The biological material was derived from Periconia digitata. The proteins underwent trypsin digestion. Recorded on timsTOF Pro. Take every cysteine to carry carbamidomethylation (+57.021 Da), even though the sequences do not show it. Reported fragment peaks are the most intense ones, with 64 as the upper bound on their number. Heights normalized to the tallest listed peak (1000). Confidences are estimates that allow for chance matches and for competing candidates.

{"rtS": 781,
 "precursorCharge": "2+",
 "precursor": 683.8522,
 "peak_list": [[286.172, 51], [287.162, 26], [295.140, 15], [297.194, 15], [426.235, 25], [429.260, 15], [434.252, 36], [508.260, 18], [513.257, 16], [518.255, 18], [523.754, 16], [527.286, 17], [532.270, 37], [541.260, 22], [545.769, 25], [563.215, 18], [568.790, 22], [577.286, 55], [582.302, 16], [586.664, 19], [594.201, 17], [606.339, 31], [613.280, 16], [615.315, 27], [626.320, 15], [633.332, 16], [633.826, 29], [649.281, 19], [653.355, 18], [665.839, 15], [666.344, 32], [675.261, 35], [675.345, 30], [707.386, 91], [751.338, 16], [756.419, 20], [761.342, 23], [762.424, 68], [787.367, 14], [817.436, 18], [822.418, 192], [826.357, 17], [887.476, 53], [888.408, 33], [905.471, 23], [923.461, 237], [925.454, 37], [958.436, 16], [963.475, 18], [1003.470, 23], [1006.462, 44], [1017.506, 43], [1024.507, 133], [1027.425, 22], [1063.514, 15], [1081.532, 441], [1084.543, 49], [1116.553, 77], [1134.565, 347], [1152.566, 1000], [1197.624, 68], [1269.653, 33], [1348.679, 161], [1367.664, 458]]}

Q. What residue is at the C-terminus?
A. K = lysine.

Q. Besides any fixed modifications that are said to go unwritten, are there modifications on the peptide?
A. The answer is no.

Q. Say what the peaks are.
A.
y4: 434.25
y6 +AT: 606.34
y7 +T: 707.39
y8 +D: 822.42
y9 +T: 923.46
y10 +T: 1024.51
y11 +G: 1081.53
y11^2+: 541.26
y12 +A: 1152.57
y13^2+ +I: 633.33
b3 +TIA: 286.17
y11-H2O: 1063.51
y11-H2O^2+: 532.27
y12-H2O: 1134.57
b5-H2O: 426.24
b6-H2O: 527.29
p-NH3^2+: 675.35

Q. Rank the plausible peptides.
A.
* TIAGTTDTATSVTK (almost certain)

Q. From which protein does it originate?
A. Glycerol-3-phosphate dehydrogenase (PDIGIT_LOCUS11797, A0A9W4UMG5), residues 386 to 399.

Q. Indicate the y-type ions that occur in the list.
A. y4, y6, y7, y8, y9, y10, y11, y12 and y13.

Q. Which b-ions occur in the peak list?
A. b3.